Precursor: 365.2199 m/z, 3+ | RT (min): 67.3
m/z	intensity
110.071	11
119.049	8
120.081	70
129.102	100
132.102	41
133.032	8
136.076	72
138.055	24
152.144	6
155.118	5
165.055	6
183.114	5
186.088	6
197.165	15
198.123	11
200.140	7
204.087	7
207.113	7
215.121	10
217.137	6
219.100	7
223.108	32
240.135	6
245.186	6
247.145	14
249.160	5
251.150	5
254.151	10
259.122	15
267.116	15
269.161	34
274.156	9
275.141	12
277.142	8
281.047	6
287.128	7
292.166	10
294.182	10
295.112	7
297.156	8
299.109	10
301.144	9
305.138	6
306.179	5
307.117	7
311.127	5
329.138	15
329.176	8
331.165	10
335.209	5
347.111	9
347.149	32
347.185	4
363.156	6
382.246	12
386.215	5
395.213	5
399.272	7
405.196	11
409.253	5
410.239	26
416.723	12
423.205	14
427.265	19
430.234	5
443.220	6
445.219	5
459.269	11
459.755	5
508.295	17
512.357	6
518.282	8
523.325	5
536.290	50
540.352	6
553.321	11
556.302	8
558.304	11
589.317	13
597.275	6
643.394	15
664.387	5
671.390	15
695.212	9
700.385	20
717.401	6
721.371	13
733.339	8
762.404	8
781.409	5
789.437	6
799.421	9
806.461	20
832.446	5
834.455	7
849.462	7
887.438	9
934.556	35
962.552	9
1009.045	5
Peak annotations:
132.102  y1
245.186  y2
292.166  b2
423.205  b3
536.290  b4
664.387  b5
849.462  b7
962.552  b8
274.156  b2-H2O
275.141  b2-NH3
405.196  b3-H2O
518.282  b4-H2O
717.401  b6-H2O
832.446  b7-NH3
416.723  b7-NH3^2+
395.213  a3
508.295  a4
934.556  a8
427.265  internal-LKAN
136.076  immonium Y
Sequences that fit: {"KYMLKANLI": "99%"}
Chemical formula: C51H88N12O12S; Monoisotopic mass: 1092.6365 Da; Mass error: +1.2 ppm; Share of listed intensity explained: 27%; Bond coverage: 6 of 8; Taxon: Homo sapiens; Neutral mass: 1092.638 Da; Stretches of unproven order: K1-Y2, A6-N7

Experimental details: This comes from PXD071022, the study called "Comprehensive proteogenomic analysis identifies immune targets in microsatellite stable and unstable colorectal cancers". Source species: Homo sapiens. Conditions of this sample: material: primary tumor tissue (large intestine); clinical group: colorectal adenocarcinoma; extract: HLA class I peptides (W6/32 immunoprecipitation). These peptides were analyzed without prior protease digestion. The measurements were made on Orbitrap Ascend.